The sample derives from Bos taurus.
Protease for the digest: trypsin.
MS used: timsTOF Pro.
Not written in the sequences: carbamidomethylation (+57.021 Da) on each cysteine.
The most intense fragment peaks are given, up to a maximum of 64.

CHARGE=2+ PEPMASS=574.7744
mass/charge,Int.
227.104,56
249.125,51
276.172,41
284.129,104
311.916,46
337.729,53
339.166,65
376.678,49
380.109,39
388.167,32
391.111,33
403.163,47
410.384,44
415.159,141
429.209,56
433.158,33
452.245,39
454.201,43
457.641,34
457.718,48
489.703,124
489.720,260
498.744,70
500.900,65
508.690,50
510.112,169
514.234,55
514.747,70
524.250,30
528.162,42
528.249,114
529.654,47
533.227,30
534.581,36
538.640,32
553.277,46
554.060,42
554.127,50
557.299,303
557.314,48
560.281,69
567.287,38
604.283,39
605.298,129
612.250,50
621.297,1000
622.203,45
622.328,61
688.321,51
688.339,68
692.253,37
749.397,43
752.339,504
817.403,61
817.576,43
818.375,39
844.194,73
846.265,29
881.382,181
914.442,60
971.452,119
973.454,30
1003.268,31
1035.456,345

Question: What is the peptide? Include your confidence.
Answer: {"IGPEMPTM[+15.9949]TR": 0.99}

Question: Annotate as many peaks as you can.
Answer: int PE (227.104), y_2 (276.172), y_6(2+) (376.678), y_8-CH4SO(2+) (457.718), y_8(2+) (489.720), y_4 (524.250), b_5 (528.249), y_5-CH4SO (557.299), y_5-NH3 (604.283), y_5 (621.297), y_6-CH4SO (688.339), y_6 (752.339), y_7 (881.382), y_8-CH4SO (914.442), y_9-CH4SO (971.452), y_9 (1035.456)

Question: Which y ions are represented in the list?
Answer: y2, y4, y5, y6, y7, y8 and y9.

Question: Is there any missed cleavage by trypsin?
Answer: There are none.

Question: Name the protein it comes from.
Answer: Oviduct-specific glycoprotein (OVGP1, Q28042), residues 403 to 412; number of other genes with the same peptide: 1.